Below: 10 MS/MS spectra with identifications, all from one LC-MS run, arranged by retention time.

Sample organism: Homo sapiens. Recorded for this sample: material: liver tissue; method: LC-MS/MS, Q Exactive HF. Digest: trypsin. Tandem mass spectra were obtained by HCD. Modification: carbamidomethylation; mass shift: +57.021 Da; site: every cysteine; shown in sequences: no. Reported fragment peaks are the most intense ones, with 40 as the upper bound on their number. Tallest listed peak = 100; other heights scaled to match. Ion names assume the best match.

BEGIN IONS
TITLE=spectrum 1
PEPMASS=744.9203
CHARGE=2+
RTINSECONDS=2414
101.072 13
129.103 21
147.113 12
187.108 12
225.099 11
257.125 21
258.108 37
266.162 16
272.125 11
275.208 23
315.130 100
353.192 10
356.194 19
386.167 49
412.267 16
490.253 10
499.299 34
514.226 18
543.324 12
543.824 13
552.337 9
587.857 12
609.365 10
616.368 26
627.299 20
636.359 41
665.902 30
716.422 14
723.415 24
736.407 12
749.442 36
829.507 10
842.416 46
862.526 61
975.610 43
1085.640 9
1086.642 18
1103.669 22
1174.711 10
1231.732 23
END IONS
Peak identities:
- y1 +K, 147.11
- y2 +K, 275.21
- y3 +H, 412.27
- y4 +S, 499.30
- y5 +H, 636.36
- y6 +L, 749.44
- y7 +L, 862.53
- y8 +I, 975.61
- y9 +Q, 1103.67
- y9^2, 552.34
- y10 +A, 1174.71
- y10^2, 587.86
- y11 +G, 1231.73
- y11^2, 616.37
- y12^2 +V, 665.90
- b2 +[Carbamyl]-DV, 258.11
- b3 +G, 315.13
- b4 +A, 386.17
- b5 +Q, 514.23
- y1-18, 129.10
- y9-17, 1086.64
- y9-17^2, 543.82
- p-17^2, 736.41
- int HS, 225.10
- int GAQ, 257.13
- int HK, 266.16
- int SHK, 353.19
- int VGAQ, 356.19
- int HSHK, 490.25
- imm Q, 101.07
Likeliest peptide: [Carbamyl]-DVGAQILLHSHKK
Confidence in the match: near certain, 99%
Could also be: none in contention
Elemental formula: C65H109N21O19
Taxon: Homo sapiens
Residues whose order the peaks leave open: none

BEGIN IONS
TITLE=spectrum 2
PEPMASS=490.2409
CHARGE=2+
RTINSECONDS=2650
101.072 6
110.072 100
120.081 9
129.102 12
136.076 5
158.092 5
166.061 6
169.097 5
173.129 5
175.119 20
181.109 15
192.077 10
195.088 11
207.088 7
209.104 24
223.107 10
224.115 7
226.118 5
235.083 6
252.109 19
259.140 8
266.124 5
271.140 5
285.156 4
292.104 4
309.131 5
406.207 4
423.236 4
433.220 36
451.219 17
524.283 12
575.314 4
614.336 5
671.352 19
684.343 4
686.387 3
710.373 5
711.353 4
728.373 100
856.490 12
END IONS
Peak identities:
- y1 +R, 175.12
- y3 +FT, 423.24
- y4 +T, 524.28
- y5 +F, 671.35
- y6 +G, 728.37
- y7^2 +H, 433.22
- b2 +[Carbamyl]-AH, 252.11
- b3 +G, 309.13
- y1-17, 158.09
- y2-17, 259.14
- y3-17, 406.21
- y6-17, 711.35
- a2, 224.12
- int HG, 195.09
- imm H, 110.07
- imm F, 120.08
Likeliest peptide: [Carbamyl]-AHGFTFTR
Confidence in the match: near certain, 99%
Could also be: none in contention
Elemental formula: C44H62N14O12
Taxon: Homo sapiens
Residues whose order the peaks leave open: F6-T7

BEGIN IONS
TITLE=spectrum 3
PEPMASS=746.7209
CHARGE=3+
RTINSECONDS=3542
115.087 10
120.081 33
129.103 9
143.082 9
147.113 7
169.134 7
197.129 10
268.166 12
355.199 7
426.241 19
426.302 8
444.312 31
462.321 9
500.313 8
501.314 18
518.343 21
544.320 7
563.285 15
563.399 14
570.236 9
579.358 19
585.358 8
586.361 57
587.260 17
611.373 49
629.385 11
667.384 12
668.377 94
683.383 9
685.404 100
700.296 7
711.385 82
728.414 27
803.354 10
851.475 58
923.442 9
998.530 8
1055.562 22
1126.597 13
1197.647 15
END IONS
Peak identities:
- y1 +K, 147.11
- y6, 683.38
- y8 +PA, 851.48
- y8^2, 426.24
- y10 +GF, 1055.56
- y11 +A, 1126.60
- y12 +A, 1197.65
- b2 +AA, 143.08
- b6, 587.26
- y1-18, 129.10
- b6-17, 570.24
- b10-18, 923.44
- a2, 115.09
- int PVA, 268.17
- int PVAS, 355.20
- imm F, 120.08
Likeliest peptide: AAGCNIPVASVAAGFPAGQTHLK picked at isotope +1
Confidence in the match: very likely, 90%
Could also be: none in contention
Elemental formula: C98H157N29O29S
Taxon: Homo sapiens
Residues whose order the peaks leave open: G3-I6, P7-V11, G14-F15, P16-A17, G18-L22

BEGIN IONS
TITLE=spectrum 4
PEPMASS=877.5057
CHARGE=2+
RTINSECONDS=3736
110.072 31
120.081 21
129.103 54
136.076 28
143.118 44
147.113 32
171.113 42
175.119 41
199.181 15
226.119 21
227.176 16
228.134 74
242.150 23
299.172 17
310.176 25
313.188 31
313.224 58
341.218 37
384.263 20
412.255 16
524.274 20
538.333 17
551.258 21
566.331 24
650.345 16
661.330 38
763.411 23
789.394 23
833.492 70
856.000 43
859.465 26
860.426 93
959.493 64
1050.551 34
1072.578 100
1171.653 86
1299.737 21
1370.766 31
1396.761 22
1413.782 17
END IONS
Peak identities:
- y1 +K, 147.11
- y2 +Y, 310.18
- y4 +DV, 524.27
- y5 +H, 661.33
- y6 +Q, 789.39
- y7 +A, 860.43
- y8 +V, 959.49
- y9 +L, 1072.58
- y10 +V, 1171.65
- y12 +AK[Carbamyl], 1413.78
- b2 +VA, 171.11
- b3 +G, 228.13
- b4 +I, 341.22
- b5 +A, 412.26
- y1-18, 129.10
- y12-17, 1396.76
- b6-17, 566.33
- b11-18^2, 538.33
- a2, 143.12
- a4, 313.22
- a5, 384.26
- int AGI, 242.15
- int VAQ, 299.17
- int AGIA, 313.19
- imm H, 110.07
- imm Y, 136.08
Likeliest peptide: VAGIAK[Carbamyl]VLVAQHDVYK
Confidence in the match: near certain, 99%
Could also be: none in contention
Elemental formula: C80H132N22O22
Taxon: Homo sapiens
Residues whose order the peaks leave open: V1-A2, D13-V14

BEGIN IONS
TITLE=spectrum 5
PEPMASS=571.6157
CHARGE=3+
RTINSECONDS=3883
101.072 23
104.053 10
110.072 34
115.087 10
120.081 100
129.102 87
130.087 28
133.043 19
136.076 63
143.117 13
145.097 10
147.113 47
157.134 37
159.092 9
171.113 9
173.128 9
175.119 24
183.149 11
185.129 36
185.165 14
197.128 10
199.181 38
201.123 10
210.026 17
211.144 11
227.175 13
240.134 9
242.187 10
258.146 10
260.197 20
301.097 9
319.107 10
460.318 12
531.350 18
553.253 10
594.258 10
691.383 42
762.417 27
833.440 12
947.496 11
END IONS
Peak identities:
- y1 +K, 147.11
- y2 +L, 260.20
- y4 +SL, 460.32
- y5 +A, 531.35
- y6 +C, 691.38
- y7 +A, 762.42
- y9 +NA, 947.50
- b2 +LA, 185.13
- b5 +FDM[Oxidation], 594.26
- y1-18, 129.10
- y1-17, 130.09
- y2-18, 242.19
- a2, 157.13
- int SL-28, 173.13
- int LL-28, 199.18
- int SL, 201.12
- int LL, 227.18
- int CAS-18, 301.10
- int CAS, 319.11
- imm M, 104.05
- imm F, 120.08
- imm C(cam), 133.04
Likeliest peptide: LAFDM[Oxidation]ATNAACASLLK
Confidence in the match: near certain, 99%
Could also be: none in contention
Elemental formula: C73H121N19O24S2
Taxon: Homo sapiens
Residues whose order the peaks leave open: L1-A2, F3-M5, A6-T7, N8-A9, S13-L14

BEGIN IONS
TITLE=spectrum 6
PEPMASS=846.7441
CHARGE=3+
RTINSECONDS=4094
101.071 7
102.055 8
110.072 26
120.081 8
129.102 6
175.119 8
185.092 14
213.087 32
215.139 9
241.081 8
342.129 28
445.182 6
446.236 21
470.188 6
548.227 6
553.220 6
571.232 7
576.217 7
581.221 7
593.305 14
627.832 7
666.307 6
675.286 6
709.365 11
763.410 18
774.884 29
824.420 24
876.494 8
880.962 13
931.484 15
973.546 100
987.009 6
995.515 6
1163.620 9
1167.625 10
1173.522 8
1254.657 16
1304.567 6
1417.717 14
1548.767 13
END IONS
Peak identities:
- y1 +R, 175.12
- y4 +PSS, 446.24
- y5 +F, 593.31
- y7 +GL, 763.41
- y8 +L, 876.49
- y9 +P, 973.55
- y11 +GH, 1167.63
- y12 +S, 1254.66
- y12^2, 627.83
- y13 +Y, 1417.72
- y13^2, 709.37
- y14 +M, 1548.77
- y14^2, 774.88
- y15^2 +V, 824.42
- y16^2 +L, 880.96
- y17^2 +T, 931.48
- y18^2 +Q, 995.52
- y18-17^2, 987.01
- int PS, 185.09
- int TL, 215.14
- int YSGH, 445.18
- imm Q, 101.07
- imm E, 102.06
- imm H, 110.07
- imm F, 120.08
Likeliest peptide: [Acetyl]-M[Oxidation]TEEQTLVMYSGHPLGLFPSSR
Confidence in the match: very likely, 90%
Could also be: none in contention
Elemental formula: C111H172N28O36S2
Taxon: Homo sapiens
Residues whose order the peaks leave open: M1-E4, G12-H13, G16-L17, P19-S21

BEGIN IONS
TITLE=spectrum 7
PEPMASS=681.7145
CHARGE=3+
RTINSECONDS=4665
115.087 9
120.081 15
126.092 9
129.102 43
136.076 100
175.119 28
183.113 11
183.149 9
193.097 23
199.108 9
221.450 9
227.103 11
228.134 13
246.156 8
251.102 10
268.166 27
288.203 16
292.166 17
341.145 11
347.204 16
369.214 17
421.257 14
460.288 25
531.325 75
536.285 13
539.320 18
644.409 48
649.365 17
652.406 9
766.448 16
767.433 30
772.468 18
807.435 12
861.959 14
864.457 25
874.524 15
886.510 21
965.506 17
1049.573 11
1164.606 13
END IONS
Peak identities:
- y1 +R, 175.12
- y2 +A, 246.16
- y3 +T, 347.20
- y4 +L, 460.29
- y5 +A, 531.33
- y6 +L, 644.41
- y7 +Q, 772.47
- y8 +N, 886.51
- y9 +Y, 1049.57
- y10 +D, 1164.61
- b7, 766.45
- imm Y, 136.08
Likeliest peptide: [Acetyl]-LNPKTGLIDYNQLALTAR
Confidence in the match: very likely, 95%
Could also be: none in contention
Elemental formula: C91H151N25O28
Taxon: Homo sapiens
Residues whose order the peaks leave open: L1-L7

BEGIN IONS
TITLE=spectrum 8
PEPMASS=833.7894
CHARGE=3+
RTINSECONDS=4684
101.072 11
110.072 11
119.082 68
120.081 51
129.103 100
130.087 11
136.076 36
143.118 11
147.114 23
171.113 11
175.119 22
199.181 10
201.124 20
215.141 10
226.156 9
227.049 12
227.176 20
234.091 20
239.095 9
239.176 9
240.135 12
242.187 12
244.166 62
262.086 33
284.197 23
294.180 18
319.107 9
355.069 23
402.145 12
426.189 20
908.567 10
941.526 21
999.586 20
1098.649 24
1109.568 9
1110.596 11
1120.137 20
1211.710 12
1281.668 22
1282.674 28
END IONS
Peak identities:
- y1 +K, 147.11
- y2 +P, 244.17
- y10, 999.59
- y11 +V, 1098.65
- b2 +TC, 262.09
- b3 +G, 319.11
- y1-18, 129.10
- y1-17, 130.09
- y2-18, 226.16
- b4-18, 402.15
- a2, 234.09
- int IVA, 284.20
Likeliest peptide: TCGTVVDVVNDKIVASNLVTGLPK
Confidence in the match: very likely, 90%
Could also be: none in contention
Elemental formula: C108H187N29O36S
Taxon: Homo sapiens
Residues whose order the peaks leave open: T1-C2, T4-I13, A15-L22

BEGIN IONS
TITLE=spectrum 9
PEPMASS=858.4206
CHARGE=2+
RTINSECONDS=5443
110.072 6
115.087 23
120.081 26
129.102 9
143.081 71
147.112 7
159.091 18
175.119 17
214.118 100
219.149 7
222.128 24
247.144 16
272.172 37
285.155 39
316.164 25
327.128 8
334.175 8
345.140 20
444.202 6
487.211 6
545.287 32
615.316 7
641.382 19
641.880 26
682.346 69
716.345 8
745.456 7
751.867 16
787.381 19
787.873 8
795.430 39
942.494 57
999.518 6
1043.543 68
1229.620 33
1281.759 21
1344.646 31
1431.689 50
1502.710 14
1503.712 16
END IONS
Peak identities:
- y1 +R, 175.12
- y2 +P, 272.17
- y4 +CL, 545.29
- y5 +H, 682.35
- y6 +L, 795.43
- y7 +F, 942.49
- y8 +T, 1043.54
- y9 +W, 1229.62
- y9^2, 615.32
- y10 +D, 1344.65
- y11 +S, 1431.69
- y11^2, 716.35
- y12 +A, 1502.71
- y12^2, 751.87
- y13^2 +A, 787.38
- b1 +[Carbamyl]-V, 143.08
- b2 +A, 214.12
- b3 +A, 285.16
- b5 +SD, 487.21
- a1, 115.09
- int AASD, 345.14
- imm H, 110.07
- imm F, 120.08
- imm W, 159.09
- y12+i, 1503.71
Likeliest peptide: [Carbamyl]-VAASDWTFLHCLPR
Confidence in the match: near certain, 99%
Could also be: none in contention
Elemental formula: C77H114N22O21S
Taxon: Homo sapiens
Residues whose order the peaks leave open: C11-L12

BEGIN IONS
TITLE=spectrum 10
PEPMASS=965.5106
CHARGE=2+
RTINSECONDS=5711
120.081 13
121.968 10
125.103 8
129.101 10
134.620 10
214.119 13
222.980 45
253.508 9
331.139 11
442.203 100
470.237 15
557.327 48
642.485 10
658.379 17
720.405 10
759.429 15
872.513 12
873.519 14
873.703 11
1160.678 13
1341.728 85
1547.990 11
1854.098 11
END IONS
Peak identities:
- y5, 557.33
- y6 +T, 658.38
- y7 +T, 759.43
- y8 +I, 872.51
- b2 +[Carbamyl]-GI, 214.12
- b5 +GNG, 442.20
- y1-18, 129.10
- imm F, 120.08
Likeliest peptide: [Carbamyl]-GIGNGFPMAAVITTPEIAK
Confidence in the match: very likely, 90%
Could also be: none in contention
Elemental formula: C86H140N22O26S
Taxon: Homo sapiens
Residues whose order the peaks leave open: G1-I2, G3-G5, F6-V11, P15-K19